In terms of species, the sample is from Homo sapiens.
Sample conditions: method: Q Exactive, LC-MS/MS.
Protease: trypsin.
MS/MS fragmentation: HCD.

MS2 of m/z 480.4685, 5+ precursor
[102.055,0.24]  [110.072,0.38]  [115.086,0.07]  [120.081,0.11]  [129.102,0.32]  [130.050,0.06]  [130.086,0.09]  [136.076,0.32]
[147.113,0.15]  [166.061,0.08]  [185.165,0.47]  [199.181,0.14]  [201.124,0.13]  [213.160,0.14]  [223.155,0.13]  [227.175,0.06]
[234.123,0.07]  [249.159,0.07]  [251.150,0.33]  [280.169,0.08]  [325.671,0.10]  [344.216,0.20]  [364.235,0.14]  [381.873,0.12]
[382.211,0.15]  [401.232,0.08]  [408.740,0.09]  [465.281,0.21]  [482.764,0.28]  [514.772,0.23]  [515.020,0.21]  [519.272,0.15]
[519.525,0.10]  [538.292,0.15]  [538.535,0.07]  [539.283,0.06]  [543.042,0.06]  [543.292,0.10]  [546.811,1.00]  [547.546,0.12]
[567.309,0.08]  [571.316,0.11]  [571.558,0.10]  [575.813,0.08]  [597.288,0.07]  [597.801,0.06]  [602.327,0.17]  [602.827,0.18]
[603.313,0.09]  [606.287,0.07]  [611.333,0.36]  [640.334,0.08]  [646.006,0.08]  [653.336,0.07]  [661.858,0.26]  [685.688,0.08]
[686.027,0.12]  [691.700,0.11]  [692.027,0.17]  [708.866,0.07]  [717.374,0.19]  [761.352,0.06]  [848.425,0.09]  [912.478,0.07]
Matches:
1. VILHLKEDQTEYLEERRVK	0.99
Elemental formula: C106H176N30O33
Calculated monoisotopic mass: 2397.3016 Da
Explained intensity: 61%
Labelled peaks:
546.81: y8^2
185.17: a2
110.07: imm(H)
611.33: y9^2
251.15: int LH
129.10: y1-H2O
136.08: imm(Y)
661.86: y10^2
102.06: imm(E)
465.28: y7^2
344.22: y5^2
717.37: y11-NH3^2
602.83: y9-NH3^2
602.33: y9-H2O^2
147.11: y1
538.29: y8-NH3^2
199.18: int IL-CO
213.16: b2
364.24: int ILH
223.16: int LH-CO
691.70: y16^3
130.09: y1-NH3
408.74: y6^2
646.01: y15^3
653.34: y10-NH3^2
227.18: int IL